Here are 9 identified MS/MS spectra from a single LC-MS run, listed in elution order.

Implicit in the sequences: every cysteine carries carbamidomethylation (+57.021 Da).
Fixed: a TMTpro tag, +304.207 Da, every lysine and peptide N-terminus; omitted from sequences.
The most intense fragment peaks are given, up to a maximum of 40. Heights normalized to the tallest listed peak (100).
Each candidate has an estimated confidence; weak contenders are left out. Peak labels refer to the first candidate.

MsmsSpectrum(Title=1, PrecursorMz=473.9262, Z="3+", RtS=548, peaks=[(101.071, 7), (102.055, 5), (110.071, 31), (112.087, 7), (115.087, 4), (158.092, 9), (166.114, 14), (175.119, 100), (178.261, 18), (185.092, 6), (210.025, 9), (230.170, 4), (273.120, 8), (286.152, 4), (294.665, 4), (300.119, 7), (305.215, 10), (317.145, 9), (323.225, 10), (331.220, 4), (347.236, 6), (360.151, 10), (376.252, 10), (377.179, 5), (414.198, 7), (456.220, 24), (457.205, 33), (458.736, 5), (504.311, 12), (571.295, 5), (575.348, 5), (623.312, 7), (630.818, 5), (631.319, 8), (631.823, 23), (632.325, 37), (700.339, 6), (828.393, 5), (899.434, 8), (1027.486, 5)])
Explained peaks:
175.12,y(1)
331.22,y(2)
166.11,y(2)^2
294.67,y(4)^2
458.74,y(7)^2
376.25,b(1)
504.31,b(2)
575.35,b(3)
158.09,y(1)-NH3
571.30,y(4)-NH3
286.15,y(4)-NH3^2
700.34,y(5)-NH3
828.39,y(6)-NH3
899.43,y(7)-NH3
1027.49,y(8)-NH3
457.21,int QAQE
101.07,imm Q
102.06,imm E
112.09,imm R-NH3
305.22,intact tag
Peptide call: AQAQEQERR
Probability: 99%
Also possible: none
Cleavages seen: 6 of 8 | Protein match: Transcription factor E3 (Tfe3, Q64092) | Position in protein: 122-130 | Neutral mass: 1418.757 Da | Residues the ladder does not order: Q4-E5, Q6-E7

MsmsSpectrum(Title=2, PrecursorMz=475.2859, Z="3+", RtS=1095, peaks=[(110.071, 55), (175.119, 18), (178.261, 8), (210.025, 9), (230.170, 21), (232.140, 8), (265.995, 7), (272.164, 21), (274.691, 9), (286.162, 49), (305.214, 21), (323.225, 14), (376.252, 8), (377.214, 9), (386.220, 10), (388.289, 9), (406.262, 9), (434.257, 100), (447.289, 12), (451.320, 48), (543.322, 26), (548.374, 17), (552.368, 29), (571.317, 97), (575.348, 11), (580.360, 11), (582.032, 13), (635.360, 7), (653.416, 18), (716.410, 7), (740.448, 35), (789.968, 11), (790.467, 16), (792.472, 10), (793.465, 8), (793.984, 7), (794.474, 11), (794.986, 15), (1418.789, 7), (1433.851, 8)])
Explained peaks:
451.32,y(1)
552.37,y(2)
653.42,y(3)
740.45,y(4)
434.26,b(1)
571.32,b(2)
286.16,b(2)^2
386.22,b(4)^2
377.21,b(4)-H2O^2
406.26,a(1)
543.32,a(2)
110.07,imm H
305.21,intact tag
Peptide call: EHISTTK
Probability: 99%
Also possible: none
Cleavages seen: 6 of 6 | Protein match: Titin (Ttn, A2ASS6) | Position in protein: 740-746 | Neutral mass: 1422.836 Da | Residues the ladder does not order: none

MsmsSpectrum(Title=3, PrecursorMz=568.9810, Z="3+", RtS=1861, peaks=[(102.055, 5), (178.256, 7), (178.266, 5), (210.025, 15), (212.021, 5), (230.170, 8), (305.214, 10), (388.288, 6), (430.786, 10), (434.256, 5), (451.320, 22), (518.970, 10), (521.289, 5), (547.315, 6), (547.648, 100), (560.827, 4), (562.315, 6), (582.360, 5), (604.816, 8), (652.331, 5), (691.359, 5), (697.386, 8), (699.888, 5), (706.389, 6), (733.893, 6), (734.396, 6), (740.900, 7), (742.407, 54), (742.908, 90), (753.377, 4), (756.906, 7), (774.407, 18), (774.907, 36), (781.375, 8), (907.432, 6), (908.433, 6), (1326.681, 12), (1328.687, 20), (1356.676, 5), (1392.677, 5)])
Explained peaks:
451.32,y(1)
521.29,b(2)
652.33,b(3)
781.38,b(4)
753.38,a(4)
547.65,parent-CH4SO^3
102.06,imm E
305.21,intact tag
Peptide call: SEMEM(ox)GLRK
Probability: 90%
Also possible: none
Cleavages seen: 4 of 8 | Protein match: Hexokinase-1 (Hk1, P17710) | Position in protein: 549-557 | Neutral mass: 1703.921 Da | Residues the ladder does not order: S1-E2, M5-R8

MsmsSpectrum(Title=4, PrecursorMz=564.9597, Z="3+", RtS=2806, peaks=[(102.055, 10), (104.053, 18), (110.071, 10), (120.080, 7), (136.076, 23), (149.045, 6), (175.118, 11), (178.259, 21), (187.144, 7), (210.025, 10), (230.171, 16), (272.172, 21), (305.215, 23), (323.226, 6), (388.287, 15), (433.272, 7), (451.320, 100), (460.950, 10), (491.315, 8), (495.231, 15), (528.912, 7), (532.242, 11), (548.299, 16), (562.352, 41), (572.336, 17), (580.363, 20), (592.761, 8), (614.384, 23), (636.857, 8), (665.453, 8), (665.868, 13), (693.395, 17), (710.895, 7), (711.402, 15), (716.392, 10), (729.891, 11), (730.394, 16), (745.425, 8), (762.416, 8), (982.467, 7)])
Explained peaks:
451.32,y(1)
580.36,y(2)
711.40,y(3)
491.32,b(2)
562.35,b(3)
693.40,b(4)
982.47,b(6)
102.06,imm E
104.05,imm M
305.22,intact tag
Peptide call: SVAMCEMEK
Probability: 99%
Also possible: none
Cleavages seen: 6 of 8 | Protein match: Rho-associated protein kinase 1 (Rock1, P70335) | Position in protein: 710-718 | Neutral mass: 1691.857 Da | Residues the ladder does not order: S1-V2, C5-E6

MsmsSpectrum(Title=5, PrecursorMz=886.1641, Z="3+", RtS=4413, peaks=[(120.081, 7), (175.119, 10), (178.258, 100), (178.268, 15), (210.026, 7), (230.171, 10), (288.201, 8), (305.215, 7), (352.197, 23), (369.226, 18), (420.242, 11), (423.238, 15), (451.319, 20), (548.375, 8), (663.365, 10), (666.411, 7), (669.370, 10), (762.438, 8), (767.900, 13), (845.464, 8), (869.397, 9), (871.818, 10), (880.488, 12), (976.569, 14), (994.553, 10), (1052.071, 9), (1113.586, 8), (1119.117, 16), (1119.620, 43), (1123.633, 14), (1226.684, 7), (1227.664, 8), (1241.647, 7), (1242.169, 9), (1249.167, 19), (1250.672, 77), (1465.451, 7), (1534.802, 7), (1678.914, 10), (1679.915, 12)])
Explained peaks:
175.12,y(1)
369.23,y(3)
669.37,y(6)
1113.59,y(10)
1226.68,y(11)
1678.91,y(16)
1119.12,y(21)^2
420.24,b(1)
994.55,b(16)^2
352.20,y(3)-NH3
880.49,parent-NH3^3
305.22,intact tag
1679.92,y(16)+i
Peptide call: DTLTSRPAQGVITTLENVSPPR
Probability: 90%
Also possible: none
Cleavages seen: 7 of 21 | Protein match: Fibronectin (Fn1, P11276) | Position in protein: 1887-1908 | Neutral mass: 2655.470 Da | Residues the ladder does not order: T2-R6, P7-V11, T13-E16, N17-S19

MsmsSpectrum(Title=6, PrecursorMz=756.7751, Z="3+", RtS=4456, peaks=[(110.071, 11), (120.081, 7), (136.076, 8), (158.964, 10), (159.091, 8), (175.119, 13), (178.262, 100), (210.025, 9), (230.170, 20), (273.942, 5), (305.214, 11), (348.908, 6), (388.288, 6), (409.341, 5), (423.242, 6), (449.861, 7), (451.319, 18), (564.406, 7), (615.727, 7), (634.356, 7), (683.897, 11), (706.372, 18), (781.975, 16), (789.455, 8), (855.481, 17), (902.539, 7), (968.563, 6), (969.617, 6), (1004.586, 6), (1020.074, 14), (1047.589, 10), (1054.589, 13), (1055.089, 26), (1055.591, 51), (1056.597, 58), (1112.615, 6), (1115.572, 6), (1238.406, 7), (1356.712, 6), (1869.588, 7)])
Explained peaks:
175.12,y(1)
789.46,y(7)
902.54,y(8)
781.98,y(11)^2
706.37,b(5)
634.36,b(7)^2
683.90,b(8)^2
855.48,b(11)^2
968.56,b(13)^2
1047.59,b(15)^2
305.21,intact tag
Peptide call: GAGTDEKVLTEIIASR
Probability: 90%
Also possible: none
Cleavages seen: 7 of 15 | Protein match: Annexin A5 (Anxa5, P48036) | Position in protein: 100-115 | Neutral mass: 2267.303 Da | Residues the ladder does not order: G1-D5, E6-K7, T10-E11, A14-S15

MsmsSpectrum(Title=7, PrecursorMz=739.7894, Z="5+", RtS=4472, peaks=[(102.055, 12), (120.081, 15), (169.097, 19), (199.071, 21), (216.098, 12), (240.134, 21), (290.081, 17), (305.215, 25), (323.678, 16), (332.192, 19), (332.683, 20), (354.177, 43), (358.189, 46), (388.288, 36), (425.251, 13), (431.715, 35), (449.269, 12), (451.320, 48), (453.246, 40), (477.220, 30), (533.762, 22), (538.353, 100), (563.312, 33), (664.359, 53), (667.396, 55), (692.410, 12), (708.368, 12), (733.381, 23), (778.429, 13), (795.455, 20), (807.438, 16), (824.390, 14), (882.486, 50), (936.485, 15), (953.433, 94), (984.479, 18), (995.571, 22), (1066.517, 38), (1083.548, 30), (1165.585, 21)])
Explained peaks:
451.32,y(1)
538.35,y(2)
667.40,y(3)
795.46,y(4)
882.49,y(5)
995.57,y(6)
449.27,b(2)
563.31,b(3)
664.36,b(4)
824.39,b(5)
953.43,b(6)
1066.52,b(7)
1165.59,b(8)
778.43,y(4)-NH3
169.10,int PA
216.10,int NT
240.13,int PAA
290.08,int CE
354.18,int PAAN
453.25,int PAANV
692.41,int CKV
708.37,int DCK
807.44,int DCKV
102.06,imm E
120.08,imm F
305.22,intact tag
Peptide call: GSNTCELVFEDCKVPAANVLSQESK
Probability: 99%
Also possible: none
Cleavages seen: 13 of 24 | Protein match: Isovaleryl-CoA dehydrogenase, mitochondrial (Ivd, Q9JHI5) | Position in protein: 248-272 | Neutral mass: 3693.911 Da | Residues the ladder does not order: G1-S2, F9-V19

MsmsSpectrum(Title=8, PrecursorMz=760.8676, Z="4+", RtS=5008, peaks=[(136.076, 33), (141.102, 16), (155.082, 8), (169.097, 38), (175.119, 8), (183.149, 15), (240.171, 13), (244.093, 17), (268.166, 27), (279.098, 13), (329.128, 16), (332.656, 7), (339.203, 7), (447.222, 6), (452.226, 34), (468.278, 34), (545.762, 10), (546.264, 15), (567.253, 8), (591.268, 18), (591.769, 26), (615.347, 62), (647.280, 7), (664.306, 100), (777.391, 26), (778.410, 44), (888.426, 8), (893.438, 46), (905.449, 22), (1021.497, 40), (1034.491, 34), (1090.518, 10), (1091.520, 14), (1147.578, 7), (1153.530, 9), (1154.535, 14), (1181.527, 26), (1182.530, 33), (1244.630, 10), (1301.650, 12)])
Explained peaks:
175.12,y(1)
452.23,y(3)
567.25,y(4)
664.31,y(5)
332.66,y(5)^2
777.39,y(6)
905.45,y(7)
1034.49,y(8)
1147.58,y(9)
1244.63,y(10)
1301.65,y(11)
468.28,b(1)
615.35,b(2)
778.41,b(3)
893.44,b(4)
1021.50,b(5)
1181.53,b(6)
647.28,y(5)-NH3
888.43,y(7)-NH3
1153.53,a(6)
141.10,int PA-CO
155.08,int GP
169.10,int PA
244.09,int DQ
268.17,int PAV
279.10,int YD
329.13,int CPA
339.20,int QLP
136.08,imm Y
1182.53,b(6)+i
Peptide call: YFYDQCPAVAGYGPIEQLPDYNR
Probability: 99%
Also possible: none
Cleavages seen: 16 of 22 | Protein match: Cytochrome b-c1 complex subunit 1, mitochondrial (Uqcrc1, Q9CZ13) | Position in protein: 448-470 | Neutral mass: 3039.441 Da | Residues the ladder does not order: P7-Y12, Y21-N22

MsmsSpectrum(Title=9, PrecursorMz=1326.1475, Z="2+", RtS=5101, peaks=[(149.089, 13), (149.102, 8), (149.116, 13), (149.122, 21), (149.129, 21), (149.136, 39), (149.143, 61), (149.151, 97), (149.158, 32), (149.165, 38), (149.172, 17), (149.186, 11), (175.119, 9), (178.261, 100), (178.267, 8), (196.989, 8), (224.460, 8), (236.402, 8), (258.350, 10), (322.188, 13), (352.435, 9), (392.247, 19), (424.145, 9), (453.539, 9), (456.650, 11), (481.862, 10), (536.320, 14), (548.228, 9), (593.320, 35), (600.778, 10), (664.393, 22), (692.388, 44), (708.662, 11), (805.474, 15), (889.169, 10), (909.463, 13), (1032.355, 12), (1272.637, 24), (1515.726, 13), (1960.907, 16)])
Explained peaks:
175.12,y(1)
322.19,y(2)
536.32,y(4)
909.46,y(7)
1272.64,y(10)
1515.73,y(12)
392.25,b(1)
593.32,b(3)
692.39,b(4)
805.47,b(5)
664.39,a(4)
Peptide call: SSNVLSEDQDSYLCNVTLFR
Probability: 99%
Also possible: none
Cleavages seen: 10 of 19 | Protein match: V-type proton ATPase subunit C 1 (Atp6v1c1, Q9Z1G3) | Position in protein: 212-231 | Neutral mass: 2650.280 Da | Residues the ladder does not order: S2-N3, S6-D8, Q9-D10, S11-L13, C14-V16, T17-L18

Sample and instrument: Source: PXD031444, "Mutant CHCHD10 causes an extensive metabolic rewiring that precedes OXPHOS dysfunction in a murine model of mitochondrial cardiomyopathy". Organism of origin: Mus musculus. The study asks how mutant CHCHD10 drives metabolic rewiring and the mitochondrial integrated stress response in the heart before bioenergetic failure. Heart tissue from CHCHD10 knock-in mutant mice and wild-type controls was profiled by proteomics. Sample details: material: heart. Digestion: trypsin. Setup: Orbitrap Fusion Lumos, HCD.